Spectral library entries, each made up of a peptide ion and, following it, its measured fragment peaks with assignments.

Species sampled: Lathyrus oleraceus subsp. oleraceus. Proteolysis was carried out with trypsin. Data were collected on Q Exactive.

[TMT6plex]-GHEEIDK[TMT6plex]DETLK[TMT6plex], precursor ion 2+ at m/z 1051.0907
{110.072, 1} [immonium H],
{156.123, 2},
{158.133, 4},
{173.150, 4},
{175.119, 1},
{176.160, 2},
{186.153, 4},
{188.160, 3},
{192.119, 1},
{200.076, 1},
{226.972, 1},
{230.170, 43} [intact tag],
{245.585, 1},
{252.110, 1},
{253.249, 100},
{255.255, 87},
{257.261, 76},
{259.197, 2} [a1],
{259.268, 33},
{273.212, 1},
{283.459, 1},
{287.191, 9} [b1],
{309.244, 3},
{339.166, 1},
{349.305, 2},
{376.275, 20} [y1],
{396.255, 6} [a2],
{424.251, 9} [b2],
{437.639, 2},
{440.649, 2},
{443.568, 2},
{469.426, 2},
{489.361, 6} [y2],
{525.297, 3} [a3],
{553.293, 13} [b3],
{587.373, 2} [y6-18^2],
{590.408, 5} [y3],
{654.340, 3} [a4],
{669.435, 2},
{677.131, 2},
{682.335, 21} [b4],
{719.452, 13} [y4],
{742.889, 2},
{784.171, 2},
{795.420, 3} [b5],
{834.485, 4} [y5],
{910.446, 14} [b6],
{1008.579, 3},
{1013.708, 2},
{1030.392, 2},
{1151.644, 3},
{1188.799, 4},
{1191.738, 19} [y6],
{1382.736, 6} [b8],
{1856.409, 4},
{1922.469, 4},
{1929.061, 5},
{1945.059, 13},
{2084.171, 9},
{2122.603, 4}
Probability correct: 99%